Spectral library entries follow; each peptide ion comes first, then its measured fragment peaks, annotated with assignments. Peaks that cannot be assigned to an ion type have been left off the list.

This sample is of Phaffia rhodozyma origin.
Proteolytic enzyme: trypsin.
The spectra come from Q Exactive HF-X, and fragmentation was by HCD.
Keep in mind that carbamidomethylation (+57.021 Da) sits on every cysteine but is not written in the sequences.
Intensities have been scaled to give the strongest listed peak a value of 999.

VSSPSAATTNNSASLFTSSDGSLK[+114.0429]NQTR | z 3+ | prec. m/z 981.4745
- 120.081,459 imm. F
- 169.097,251 b2-18
- 173.092,161 internal-AT
- 175.119,575 y1
- 185.092,229 internal-SP
- 244.129,655 internal-AAT
- 256.129,695 b3-18
- 276.166,295 y2
- 327.166,324 internal-PSAA
- 404.224,250 y3
- 509.274,226 y8(2+)
- 511.251,219 b6-18
- 518.267,999 y4
- 600.297,174 b7
- 610.304,161 y10(2+)
- 653.820,211 y11(2+)
- 704.343,263 y12(2+)
- 760.407,582 y5
- 777.873,170 y13(2+)
- 873.493,321 y6
- 890.428,251 y25(3+)
- 1017.543,852 y8
- 1115.535,159 y9-17
- 1121.536,157 y20(2+)
- 1132.570,409 y9
- 1172.059,257 y21(2+)
- 1199.076,156 y22-17(2+)
- 1207.579,204 y22(2+)
- 1219.602,534 y10
- 1234.577,359 y23-17(2+)
- 1306.631,811 y11
- 1335.143,177 y25(2+)
- 1335.638,325 y25(2+)+i
- 1407.681,951 y12
- 1554.751,610 y13
- 1754.870,235 y15
ID confidence: 99%

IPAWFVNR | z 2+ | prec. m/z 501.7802
- 120.081,652 imm. F
- 159.092,645 imm. W
- 175.119,999 y1
- 183.149,181 a2
- 211.144,347 b2
- 388.230,214 y3
- 445.237,752 y7(2+)
- 535.298,436 y4
- 721.378,590 y5
- 792.416,778 y6
- 889.469,290 y7
ID confidence: 99%

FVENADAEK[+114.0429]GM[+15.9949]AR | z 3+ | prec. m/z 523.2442
- 120.081,999 imm. F
- 175.119,136 y1
- 219.149,812 a2
- 246.156,60 y2
- 247.144,154 b2
- 386.215,166 y4-64
- 446.718,59 y7(2+)
- 450.213,348 y4
- 628.352,73 y5-64
- 692.351,131 y5
- 757.395,64 y6-64
- 821.391,91 y6
- 828.433,64 y7-64
- 892.432,90 y7
- 943.459,71 y8-64
- 1007.456,85 y8
ID confidence: 99%

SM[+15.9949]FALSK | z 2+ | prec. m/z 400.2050
- 120.081,269 imm. F
- 129.102,894 y1-18
- 130.086,308 y1-17
- 147.113,490 y1
- 171.076,680 b2-64
- 201.123,214 y4-17(2+)
- 216.134,279 y2-18
- 234.145,837 y2
- 235.075,502 b2
- 332.195,151 internal-FAL
- 347.229,395 y3
- 368.205,620 prec-64(2+)
- 418.266,366 y4
- 565.337,999 y5
ID confidence: 99%

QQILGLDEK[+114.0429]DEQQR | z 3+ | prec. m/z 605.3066
- 143.118,137 internal-LG-28
- 171.113,132 internal-LG
- 175.119,314 y1
- 239.114,212 b2-18
- 240.098,504 b2-17
- 245.076,74 internal-DE
- 257.124,176 b2
- 284.197,107 internal-ILG
- 303.177,258 y2
- 352.198,168 b3-18
- 353.181,510 b3-17
- 370.208,59 b3
- 399.224,71 internal-LGLD
- 431.237,289 y3
- 459.225,177 y6(2+)
- 465.282,147 b4-18
- 469.204,66 internal-DEK[+114.0429]-18
- 487.213,84 internal-DEK[+114.0429]
- 514.741,134 y7-18(2+)
- 522.304,172 b5-18
- 523.284,55 b5-17
- 523.745,70 y7(2+)
- 542.267,59 y4-18
- 560.279,450 y4
- 581.258,183 y8(2+)
- 599.636,91 prec-17(3+)
- 635.387,130 b6-18
- 637.802,136 y9(2+)
- 657.310,102 y10-18(2+)
- 666.312,268 y10(2+)
- 675.305,999 y5
- 722.854,217 y11(2+)
- 750.414,205 b7-18
- 879.456,91 b8-18
- 917.444,231 y6
- 1046.486,136 y7
- 1161.513,170 y8
- 1331.621,91 y10
ID confidence: 99%